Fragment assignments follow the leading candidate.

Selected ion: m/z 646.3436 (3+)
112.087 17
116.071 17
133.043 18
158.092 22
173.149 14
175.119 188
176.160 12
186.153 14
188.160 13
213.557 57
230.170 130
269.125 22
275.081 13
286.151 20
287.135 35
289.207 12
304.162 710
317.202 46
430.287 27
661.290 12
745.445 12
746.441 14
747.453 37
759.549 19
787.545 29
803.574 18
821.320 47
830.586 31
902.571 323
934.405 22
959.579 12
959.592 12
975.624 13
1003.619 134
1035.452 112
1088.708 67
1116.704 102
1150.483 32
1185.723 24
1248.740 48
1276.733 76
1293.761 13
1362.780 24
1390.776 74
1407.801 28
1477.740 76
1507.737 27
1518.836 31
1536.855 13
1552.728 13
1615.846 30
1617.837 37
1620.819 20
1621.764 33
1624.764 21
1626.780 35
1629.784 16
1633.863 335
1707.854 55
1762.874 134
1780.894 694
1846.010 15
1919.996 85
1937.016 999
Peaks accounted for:
175.119,y1
304.162,y2
661.290,y5
821.320,y6
934.405,y7
1035.452,y8
1150.483,y9
1507.737,y10
1620.819,y11
317.202,b1
430.287,b2
787.545,b3
902.571,b4
1003.619,b5
1116.704,b6
1276.733,b7
1390.776,b8
1518.836,b9
1633.863,b10
158.092,y1-NH3
286.151,y2-H2O
287.135,y2-NH3
1615.846,b10-H2O
289.207,a1
759.549,a3
975.624,a5
1088.708,a6
1248.740,a7
1362.780,a8
1937.016,parent
275.081,internal C[+57.0215]N
112.087,Imm-R-NH3
133.043,Imm-C(cam)
230.170,intact tag
Proposed sequence: [+229.1629]-SIK[+229.1629]DTIC[+57.0215]NQDER
Confidence: almost certain, 99%
Chemical formula: C74[13C]8H139N21[15N]2O28S | Theoretical neutral mass: 1936.0090 Da | Share of listed intensity explained: 71% | Protein match: Coronin-1C (CORO1C, Q9ULV4) | Measured neutral mass: 1936.009 Da | Order taken from the database: none

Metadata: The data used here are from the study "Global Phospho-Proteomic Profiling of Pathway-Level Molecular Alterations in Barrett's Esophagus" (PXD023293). Source species: Homo sapiens. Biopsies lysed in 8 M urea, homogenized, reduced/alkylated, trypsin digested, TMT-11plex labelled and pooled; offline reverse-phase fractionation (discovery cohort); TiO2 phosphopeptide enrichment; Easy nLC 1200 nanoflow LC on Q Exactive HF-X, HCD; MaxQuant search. Experimental condition: material: esophageal biopsy; multiplexed: Barrett's esophagus, paired adjacent normal and non-Barrett's control biopsies. Digest: trypsin. Mass spectrometer used: Q Exactive HF-X. Fragment m/z values are singly charged equivalents where a charge could be assigned, and as recorded otherwise.